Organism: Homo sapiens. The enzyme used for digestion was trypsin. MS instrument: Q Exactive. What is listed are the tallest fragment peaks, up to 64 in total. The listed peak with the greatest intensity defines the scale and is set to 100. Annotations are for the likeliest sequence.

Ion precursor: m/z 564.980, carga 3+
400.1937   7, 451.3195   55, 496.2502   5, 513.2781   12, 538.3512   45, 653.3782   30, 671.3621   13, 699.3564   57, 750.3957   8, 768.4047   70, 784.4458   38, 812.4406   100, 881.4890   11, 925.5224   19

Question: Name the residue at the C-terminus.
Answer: Lysine, K.

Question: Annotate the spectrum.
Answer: y1 +K(tmtpro) 451.3195, y2 +S 538.3512, y3 +D 653.3782, y4 +D 768.4047, y5 +L 881.4890, b3 +NER 400.1937, b4 +L 513.2781, b5 +W 699.3564, b6 +L 812.4406, b7 +L 925.5224, y4-H2O 750.3957, b4-NH3 496.2502, a5 671.3621, a6 784.4458

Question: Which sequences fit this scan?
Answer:
  NERLWLLDDSK(tmtpro) (prob. 0.99)

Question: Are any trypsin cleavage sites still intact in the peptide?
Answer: Total missed: 1 (after R3).

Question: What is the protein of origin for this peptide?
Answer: SH2/SH3 adapter protein NCK1 (NCK1, P16333), residues 26 to 36; the same sequence is also encoded elsewhere (other genes: 1).

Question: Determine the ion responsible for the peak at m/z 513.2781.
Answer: The ion observed at m/z 513.2781 is b4. It represents the first 4 residues (NERL), charge 1+.

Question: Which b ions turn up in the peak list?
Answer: b3, b4, b5, b6 and b7.